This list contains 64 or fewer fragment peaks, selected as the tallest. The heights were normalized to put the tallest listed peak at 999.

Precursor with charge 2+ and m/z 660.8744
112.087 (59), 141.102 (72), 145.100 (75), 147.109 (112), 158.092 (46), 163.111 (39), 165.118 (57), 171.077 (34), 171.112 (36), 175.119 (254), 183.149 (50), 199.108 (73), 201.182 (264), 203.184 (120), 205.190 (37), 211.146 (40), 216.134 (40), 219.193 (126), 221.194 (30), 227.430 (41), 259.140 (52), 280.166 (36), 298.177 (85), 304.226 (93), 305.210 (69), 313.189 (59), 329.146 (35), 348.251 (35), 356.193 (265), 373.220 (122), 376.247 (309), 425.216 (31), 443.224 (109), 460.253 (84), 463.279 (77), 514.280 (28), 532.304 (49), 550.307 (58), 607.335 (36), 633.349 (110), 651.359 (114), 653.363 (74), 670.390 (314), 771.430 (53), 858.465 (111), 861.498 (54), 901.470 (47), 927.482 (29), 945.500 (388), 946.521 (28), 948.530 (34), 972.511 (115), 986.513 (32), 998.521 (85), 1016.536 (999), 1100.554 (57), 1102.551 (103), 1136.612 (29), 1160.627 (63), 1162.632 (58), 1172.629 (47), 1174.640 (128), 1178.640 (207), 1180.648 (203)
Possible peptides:
- [iTRAQ8plex]-ASSTPLSPTR - 99%
Chemical formula: C49[13C]7H97N16[15N]O19; Bonds covered: 7 of 9; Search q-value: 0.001; Precursor neutral mass: 1319.734 Da
Peak labels:
112.087 59 imm. R-NH3
141.102 72 unassigned
145.100 75 unassigned
147.109 112 unassigned
158.092 46 y_1-NH3
163.111 39 unassigned
165.118 57 unassigned
171.077 34 unassigned
171.112 36 internal TP-CO
175.119 254 y_1
183.149 50 internal PL-CO
199.108 73 internal TP
201.182 264 unassigned
203.184 120 unassigned
205.190 37 unassigned
211.146 40 internal PL
216.134 40 unassigned
219.193 126 unassigned
221.194 30 unassigned
227.430 41 unassigned
259.140 52 y_2-NH3
280.166 36 internal PLS-H2O
298.177 85 internal PLS
304.226 93 unassigned
305.210 69 intact tag
313.189 59 unassigned
329.146 35 unassigned
348.251 35 a_1
356.193 265 y_3-NH3
373.220 122 y_3
376.247 309 b_1
425.216 31 unassigned
443.224 109 y_4-NH3
460.253 84 y_4
463.279 77 b_2
514.280 28 unassigned
532.304 49 b_3-H2O
550.307 58 b_3
607.335 36 unassigned
633.349 110 b_4-H2O
651.359 114 b_4
653.363 74 y_6-NH3
670.390 314 y_6
771.430 53 y_7
858.465 111 y_8
861.498 54 b_6
901.470 47 unassigned
927.482 29 y_9-H2O
945.500 388 y_9
946.521 28 unassigned
948.530 34 b_7
972.511 115 unassigned
986.513 32 unassigned
998.521 85 unassigned
1016.536 999 unassigned
1100.554 57 unassigned
1102.551 103 unassigned
1136.612 29 unassigned
1160.627 63 unassigned
1162.632 58 unassigned
1172.629 47 unassigned
1174.640 128 unassigned
1178.640 207 unassigned
1180.648 203 unassigned

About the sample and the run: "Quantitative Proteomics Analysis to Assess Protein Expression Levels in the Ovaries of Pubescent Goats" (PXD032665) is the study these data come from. Sample species: Capra hircus. Sample details: strain: Anhui white goat; material: ovary; itraq mix: prepubertal and pubertal ovaries. Proteolytic enzyme: trypsin. Acquisition was done on Q Exactive HF.